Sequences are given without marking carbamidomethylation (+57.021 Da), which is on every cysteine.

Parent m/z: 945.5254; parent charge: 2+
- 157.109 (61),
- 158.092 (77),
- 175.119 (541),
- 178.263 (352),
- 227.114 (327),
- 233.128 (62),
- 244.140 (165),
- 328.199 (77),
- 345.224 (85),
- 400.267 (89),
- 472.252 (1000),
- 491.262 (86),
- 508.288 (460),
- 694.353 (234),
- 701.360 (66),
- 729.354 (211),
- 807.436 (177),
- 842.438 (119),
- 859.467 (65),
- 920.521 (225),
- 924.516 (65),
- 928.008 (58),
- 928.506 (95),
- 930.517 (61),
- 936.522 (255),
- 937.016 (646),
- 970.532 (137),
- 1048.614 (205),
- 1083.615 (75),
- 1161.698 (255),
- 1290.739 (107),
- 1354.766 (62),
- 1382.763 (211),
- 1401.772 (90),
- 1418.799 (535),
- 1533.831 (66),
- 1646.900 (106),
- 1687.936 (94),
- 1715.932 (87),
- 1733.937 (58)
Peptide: SRLDQELKLIGEYGLR, 99%
Modifications: none
Chemical formula: C83H140N24O26
Cleavages seen: 12 of 15
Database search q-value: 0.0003
Marked peaks:
- b4+, 472.252
- precursor-NH3++, 937.016
- y1+, 175.119
- y12+, 1418.799
- y4+, 508.288
- b2-NH3+, 227.114
- precursor-H2O++, 936.522
- y10+, 1161.698
- y6+, 694.353
- y8+, 920.521
- b12+, 1382.763
- b6+, 729.354
- y9+, 1048.614
- y7+, 807.436
- b2+, 244.140
- b8+, 970.532
- b7+, 842.438
- y11+, 1290.739
- y14+, 1646.900
- a15+, 1687.936
- y12-NH3+, 1401.772
- b15+, 1715.932
- y4-NH3+, 491.262
- y3+, 345.224
- y3-NH3+, 328.199
- y1-NH3+, 158.092
- b9+, 1083.615
- a6+, 701.360
- y13+, 1533.831
- a12+, 1354.766
- y1-H2O+, 157.109

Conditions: Organism of origin: Homo sapiens. The sample: strain: HEK293T expressing RUNX1-Clu-Myc; genotype: overexpression of RUNX1-Clu-Myc; treatment: MG132 then Lanatoside C; dose: MG132 5 µM; time: MG132 1 h, then Lanatoside C 6 h. Enzyme: trypsin. Instrument: Orbitrap Fusion Lumos (fragmentation by HCD).